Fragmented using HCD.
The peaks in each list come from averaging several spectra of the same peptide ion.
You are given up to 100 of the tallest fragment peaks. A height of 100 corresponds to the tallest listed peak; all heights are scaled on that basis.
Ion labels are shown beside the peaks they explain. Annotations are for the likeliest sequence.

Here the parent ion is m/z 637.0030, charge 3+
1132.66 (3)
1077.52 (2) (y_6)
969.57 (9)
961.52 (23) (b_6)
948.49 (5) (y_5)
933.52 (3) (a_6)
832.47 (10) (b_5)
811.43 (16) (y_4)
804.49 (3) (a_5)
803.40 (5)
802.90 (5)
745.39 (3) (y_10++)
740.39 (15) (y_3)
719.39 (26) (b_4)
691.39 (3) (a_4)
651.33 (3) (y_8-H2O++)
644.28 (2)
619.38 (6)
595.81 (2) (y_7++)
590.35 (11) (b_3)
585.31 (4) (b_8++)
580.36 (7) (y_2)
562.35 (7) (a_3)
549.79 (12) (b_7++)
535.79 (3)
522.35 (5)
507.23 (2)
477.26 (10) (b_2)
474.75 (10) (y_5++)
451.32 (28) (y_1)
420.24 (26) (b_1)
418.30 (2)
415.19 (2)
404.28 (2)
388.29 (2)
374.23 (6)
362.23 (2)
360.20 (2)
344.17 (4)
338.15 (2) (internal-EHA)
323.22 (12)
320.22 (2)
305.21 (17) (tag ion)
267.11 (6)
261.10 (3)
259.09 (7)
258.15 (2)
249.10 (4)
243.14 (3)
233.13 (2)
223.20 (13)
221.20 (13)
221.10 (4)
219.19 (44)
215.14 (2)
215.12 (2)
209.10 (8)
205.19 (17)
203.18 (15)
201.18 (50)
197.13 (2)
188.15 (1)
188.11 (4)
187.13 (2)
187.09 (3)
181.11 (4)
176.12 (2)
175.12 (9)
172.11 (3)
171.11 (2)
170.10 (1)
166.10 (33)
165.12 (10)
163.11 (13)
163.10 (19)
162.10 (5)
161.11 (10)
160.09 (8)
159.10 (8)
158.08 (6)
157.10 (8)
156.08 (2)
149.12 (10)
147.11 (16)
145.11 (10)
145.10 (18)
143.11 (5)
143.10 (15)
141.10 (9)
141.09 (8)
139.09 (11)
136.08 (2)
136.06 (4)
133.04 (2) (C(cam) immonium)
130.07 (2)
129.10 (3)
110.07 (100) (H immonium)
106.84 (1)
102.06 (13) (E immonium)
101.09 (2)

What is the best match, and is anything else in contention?
(itraq8)-N(deam)GIEIEHAC(cam)EK(itraq8) [confident, 99%]

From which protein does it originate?
2Fe-2S ferredoxin (fdx, P0A9R4), residues 34 to 44.